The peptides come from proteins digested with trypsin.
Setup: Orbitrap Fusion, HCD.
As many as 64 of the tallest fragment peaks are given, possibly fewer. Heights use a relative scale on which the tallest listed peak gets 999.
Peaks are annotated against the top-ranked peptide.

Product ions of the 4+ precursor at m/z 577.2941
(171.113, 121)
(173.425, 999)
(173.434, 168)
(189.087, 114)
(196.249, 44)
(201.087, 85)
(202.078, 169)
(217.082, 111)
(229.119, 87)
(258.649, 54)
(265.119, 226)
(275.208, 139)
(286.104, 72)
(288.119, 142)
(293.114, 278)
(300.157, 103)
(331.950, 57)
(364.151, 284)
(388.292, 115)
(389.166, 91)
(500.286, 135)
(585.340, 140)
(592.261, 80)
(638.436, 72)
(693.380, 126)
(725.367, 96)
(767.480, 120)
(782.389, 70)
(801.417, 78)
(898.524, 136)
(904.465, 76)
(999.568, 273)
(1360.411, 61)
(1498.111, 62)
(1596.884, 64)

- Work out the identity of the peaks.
  275.208 is y2 +KK, 388.292 is y3 +I, 638.436 is y5 +HI, 767.480 is y6 +E, 898.524 is y7 +M, 999.568 is y8 +T, 500.286 is y8^2, 585.340 is y10^2 +AV, 693.380 is y12^2 +SE, 801.417 is y14^2 +DT, 293.114 is b2 +YE, 364.151 is b3 +A, 592.261 is b5 +VE, 265.119 is a2, 171.113 is internal-AV, 189.087 is internal-TS, 201.087 is internal-EA, 217.082 is internal-DT, 229.119 is internal-VE, 288.119 is internal-SEA, 300.157 is internal-EAV, 389.166 is internal-TSEA

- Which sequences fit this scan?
  YEAVEIDTSEAVTMEHIIKK
Estimated confidence: very high, 99%